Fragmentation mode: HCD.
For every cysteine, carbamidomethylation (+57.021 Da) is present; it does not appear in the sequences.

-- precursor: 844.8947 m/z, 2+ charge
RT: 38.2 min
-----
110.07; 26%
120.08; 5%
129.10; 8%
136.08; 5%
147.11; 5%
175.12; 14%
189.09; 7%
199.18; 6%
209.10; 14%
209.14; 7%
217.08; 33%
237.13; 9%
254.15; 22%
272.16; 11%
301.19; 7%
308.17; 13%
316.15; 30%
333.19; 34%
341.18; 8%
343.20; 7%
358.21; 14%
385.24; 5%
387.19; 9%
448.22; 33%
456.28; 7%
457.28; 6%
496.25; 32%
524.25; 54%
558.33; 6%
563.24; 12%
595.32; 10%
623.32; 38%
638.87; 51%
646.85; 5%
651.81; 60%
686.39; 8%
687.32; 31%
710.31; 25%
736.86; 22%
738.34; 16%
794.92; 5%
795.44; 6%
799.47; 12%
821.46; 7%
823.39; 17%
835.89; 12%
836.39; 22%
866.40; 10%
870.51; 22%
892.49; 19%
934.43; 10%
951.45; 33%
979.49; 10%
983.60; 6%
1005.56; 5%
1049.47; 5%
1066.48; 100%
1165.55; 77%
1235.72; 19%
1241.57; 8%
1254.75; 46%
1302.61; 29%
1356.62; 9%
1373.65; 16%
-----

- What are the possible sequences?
  SEVAHVDQLFDDASR, probability 0.99

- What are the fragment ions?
  m/z 175.12: y1 +R
m/z 333.19: y3 +AS
m/z 448.22: y4 +D
m/z 563.24: y5 +D
m/z 710.31: y6 +F
m/z 823.39: y7 +L
m/z 951.45: y8 +Q
m/z 1066.48: y9 +D
m/z 1165.55: y10 +V
m/z 1302.61: y11 +H
m/z 651.81: y11++
m/z 1373.65: y12 +A
m/z 687.32: y12++
m/z 736.86: y13++ +V
m/z 217.08: b2 +SE
m/z 316.15: b3 +V
m/z 387.19: b4 +A
m/z 524.25: b5 +H
m/z 623.32: b6 +V
m/z 738.34: b7 +D
m/z 866.40: b8 +Q
m/z 979.49: b9 +L
m/z 1356.62: b12 +FDD
m/z 934.43: y8-NH3
m/z 1049.47: y9-NH3
m/z 189.09: a2
m/z 496.25: a5
m/z 595.32: a6
m/z 835.89: p-H2O++
m/z 836.39: p-NH3++
m/z 209.10: internal-AH
m/z 209.14: internal-HV-CO
m/z 237.13: internal-HV
m/z 308.17: internal-VAH
m/z 110.07: Imm-H
m/z 120.08: Imm-F

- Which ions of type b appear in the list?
  b2, b3, b4, b5, b6, b7, b8, b9 and b12.

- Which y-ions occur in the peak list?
  y1, y3, y4, y5, y6, y7, y8, y9, y10, y11, y12 and y13.